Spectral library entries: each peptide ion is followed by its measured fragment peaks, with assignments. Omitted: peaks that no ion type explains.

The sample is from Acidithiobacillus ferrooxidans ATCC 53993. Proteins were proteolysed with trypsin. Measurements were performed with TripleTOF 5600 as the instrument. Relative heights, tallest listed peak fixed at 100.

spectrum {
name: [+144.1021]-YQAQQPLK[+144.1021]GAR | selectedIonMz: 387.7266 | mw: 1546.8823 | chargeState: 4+
|| ProductMz || Relative || Annotation ||
|| 896.561 || 21.0 || y7-NH3 ||
|| 785.505 || 100.0 || y6 ||
|| 688.469 || 36.5 || y5 ||
|| 635.331 || 9.6 || b4 ||
|| 575.371 || 15.0 || y4 ||
|| 558.345 || 19.7 || y4-NH3 ||
|| 507.267 || 57.8 || b3 ||
|| 436.232 || 91.8 || b2 ||
|| 308.175 || 30.1 || b1 ||
|| 280.181 || 17.3 || a1 ||
|| 175.120 || 32.1 || y1 ||
|| 145.109 || 52.9 || whole tag ||
}
Confidence: confident, 99%

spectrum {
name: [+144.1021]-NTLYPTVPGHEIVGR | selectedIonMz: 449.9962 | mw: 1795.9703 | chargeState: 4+
|| ProductMz || Relative || Annotation ||
|| 864.470 || 22.0 || y8 ||
|| 767.409 || 47.8 || y7 ||
|| 710.397 || 41.8 || y6 ||
|| 636.345 || 16.5 || b4 ||
|| 608.346 || 12.8 || a4 ||
|| 573.331 || 84.0 || y5 ||
|| 555.323 || 21.8 || y5-H2O ||
|| 534.263 || 18.9 || int PGHEI ||
|| 473.282 || 62.0 || b3 ||
|| 455.272 || 17.1 || b3-H2O ||
|| 445.286 || 47.4 || a3 ||
|| 444.286 || 46.6 || y4 ||
|| 421.182 || 41.3 || int PGHE ||
|| 362.173 || 18.2 || int YPT ||
|| 360.200 || 81.3 || b2 ||
|| 342.190 || 31.9 || b2-H2O ||
|| 332.208 || 29.5 || a2 ||
|| 331.207 || 21.5 || y3 ||
|| 314.177 || 13.4 || y3-NH3 ||
|| 267.108 || 25.4 || int HE ||
|| 259.157 || 65.6 || b1 ||
|| 249.099 || 11.3 || int HE-H2O ||
|| 232.142 || 14.1 || y2 ||
|| 231.160 || 11.0 || a1 ||
|| 195.086 || 15.7 || int GH ||
|| 175.118 || 24.4 || y1 ||
|| 158.094 || 14.1 || y1-NH3 ||
|| 136.077 || 100.0 || immonium Y ||
|| 110.073 || 82.9 || immonium H ||
}
Confidence: confident, 99%

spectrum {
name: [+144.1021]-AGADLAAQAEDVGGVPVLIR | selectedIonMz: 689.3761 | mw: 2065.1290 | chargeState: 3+
|| ProductMz || Relative || Annotation ||
|| 1024.621 || 20.5 || y10 ||
|| 909.587 || 26.5 || y9 ||
|| 810.520 || 100.0 || y8 ||
|| 753.498 || 28.2 || y7 ||
|| 714.399 || 69.7 || b7 ||
|| 703.400 || 18.7 || y14-H2O++ ||
|| 643.351 || 88.4 || b6 ||
|| 597.411 || 64.7 || y5 ||
|| 572.312 || 60.5 || b5 ||
|| 459.234 || 84.0 || b4 ||
|| 344.199 || 27.5 || b3 ||
|| 310.211 || 17.3 || int PVL ||
|| 175.119 || 21.4 || y1 ||
|| 145.109 || 35.8 || whole tag ||
}
Confidence: confident, 99%

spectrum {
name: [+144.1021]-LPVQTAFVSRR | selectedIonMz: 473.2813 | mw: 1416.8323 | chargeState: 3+
|| ProductMz || Relative || Annotation ||
|| 1160.646 || 100.0 || y10 ||
|| 1063.598 || 13.7 || y9 ||
|| 1046.591 || 26.8 || y9-NH3 ||
|| 964.526 || 24.1 || y8 ||
|| 947.505 || 54.2 || y8-NH3 ||
|| 836.467 || 30.0 || y7 ||
|| 819.444 || 47.0 || y7-NH3 ||
|| 735.427 || 17.4 || y6 ||
|| 718.402 || 36.4 || y6-NH3 ||
|| 664.391 || 34.5 || y5 ||
|| 647.362 || 41.4 || y5-NH3 ||
|| 582.370 || 22.8 || b4 ||
|| 572.315 || 15.7 || y10-NH3++ ||
|| 517.323 || 14.5 || y4 ||
|| 500.293 || 34.4 || y4-NH3 ||
|| 454.312 || 48.8 || b3 ||
|| 401.222 || 22.0 || y3-NH3 ||
|| 258.194 || 30.2 || b1 ||
|| 230.201 || 31.4 || a1 ||
|| 197.128 || 16.6 || int PV ||
|| 175.118 || 48.3 || y1 ||
|| 169.135 || 49.5 || int PV-CO ||
|| 145.109 || 75.6 || whole tag ||
|| 120.081 || 39.5 || immonium F ||
|| 101.072 || 24.7 || immonium Q ||
}
Confidence: confident, 99%

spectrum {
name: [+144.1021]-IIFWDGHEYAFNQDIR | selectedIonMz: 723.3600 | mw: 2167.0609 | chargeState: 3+
|| ProductMz || Relative || Annotation ||
|| 1349.641 || 14.1 || y11 ||
|| 1305.655 || 9.8 || b9 ||
|| 1292.592 || 8.5 || y10 ||
|| 1155.539 || 57.8 || y9 ||
|| 1137.540 || 11.0 || y9-H2O ||
|| 1026.503 || 80.0 || y8 ||
|| 1013.517 || 16.3 || b7 ||
|| 985.532 || 32.1 || a7 ||
|| 876.467 || 55.4 || b6 ||
|| 863.433 || 67.5 || y7 ||
|| 819.453 || 27.3 || b5 ||
|| 792.401 || 35.9 || y6 ||
|| 775.385 || 9.3 || y6-NH3 ||
|| 645.324 || 20.4 || y5 ||
|| 628.293 || 10.2 || y5-NH3 ||
|| 531.280 || 12.5 || y4 ||
|| 518.343 || 40.2 || b3 ||
|| 490.343 || 19.5 || a3 ||
|| 371.276 || 41.6 || b2 ||
|| 358.134 || 9.2 || int NQD ||
|| 288.204 || 100.0 || y2 ||
|| 267.109 || 9.0 || int HE ||
|| 258.196 || 34.2 || b1 ||
|| 230.202 || 17.1 || a1 ||
|| 175.121 || 21.7 || y1 ||
|| 145.110 || 37.4 || whole tag ||
|| 136.078 || 8.3 || immonium Y ||
|| 120.081 || 17.9 || immonium F ||
|| 110.072 || 62.2 || immonium H ||
}
Confidence: probable, 95%

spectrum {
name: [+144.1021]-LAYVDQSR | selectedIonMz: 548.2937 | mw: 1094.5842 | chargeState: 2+
|| ProductMz || Relative || Annotation ||
|| 838.415 || 100.0 || y7 ||
|| 767.378 || 44.5 || y6 ||
|| 706.387 || 13.6 || b5 ||
|| 505.233 || 16.8 || y4 ||
|| 390.211 || 88.1 || y3 ||
|| 244.145 || 15.9 || y2-H2O ||
|| 136.075 || 15.9 || immonium Y ||
}
Confidence: probable, 95%